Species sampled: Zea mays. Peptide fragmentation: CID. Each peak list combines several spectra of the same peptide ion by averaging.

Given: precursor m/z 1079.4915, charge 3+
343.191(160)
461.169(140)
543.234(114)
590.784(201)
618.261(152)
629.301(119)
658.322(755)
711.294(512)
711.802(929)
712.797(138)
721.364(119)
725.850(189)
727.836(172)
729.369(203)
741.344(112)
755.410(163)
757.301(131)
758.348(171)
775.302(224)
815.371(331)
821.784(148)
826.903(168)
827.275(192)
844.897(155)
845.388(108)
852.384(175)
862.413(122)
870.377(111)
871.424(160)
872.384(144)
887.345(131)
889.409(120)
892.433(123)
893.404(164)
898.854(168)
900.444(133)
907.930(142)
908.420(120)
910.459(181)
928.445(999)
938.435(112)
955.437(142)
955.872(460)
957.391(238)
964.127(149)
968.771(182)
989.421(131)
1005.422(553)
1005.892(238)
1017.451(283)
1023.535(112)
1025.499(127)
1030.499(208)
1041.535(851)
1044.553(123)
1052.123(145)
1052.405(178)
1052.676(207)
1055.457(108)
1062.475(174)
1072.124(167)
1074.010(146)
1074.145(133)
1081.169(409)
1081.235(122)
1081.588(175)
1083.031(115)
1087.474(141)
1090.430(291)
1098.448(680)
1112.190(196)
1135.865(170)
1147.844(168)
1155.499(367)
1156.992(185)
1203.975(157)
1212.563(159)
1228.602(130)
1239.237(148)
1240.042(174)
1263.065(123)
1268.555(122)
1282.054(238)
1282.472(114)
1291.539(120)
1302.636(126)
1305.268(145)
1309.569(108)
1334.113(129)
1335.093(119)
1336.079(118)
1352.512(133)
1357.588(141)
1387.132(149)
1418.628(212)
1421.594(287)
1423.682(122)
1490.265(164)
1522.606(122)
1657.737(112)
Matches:
1. LSEEIDAGIIWVNC(+57.02)SQPC(+57.02)FC(+57.02)QAPWGGNK: 90%
Chemical formula: C141H210N38O44S3; Monoisotopic mass: 3235.4525 Da; Intensity explained: 34%; Bond coverage: 11 of 27; Protein match: Aminoaldehyde dehydrogenase 1b (AMADH1B, G5DDC2); Position in protein: 439-466; Species: Zea mays; Order not shown by the fragments: L1-A7, C14-Q16, P17-F19, C20-Q21, P23-K28
Matched peaks:
461.169: int VNC(+57.02)S
658.322: y6
711.294: y12++
729.369: y7
758.348: b7
815.371: b8
898.854: y15++
900.444: a9
910.459: b9-H2O
928.445: b9
955.872: y16++
1005.422: y17++
1017.451: y9
1023.535: b10-H2O
1041.535: b10
1098.448: y18++
1240.042: y21++
1421.594: y12
1423.682: b13-NH3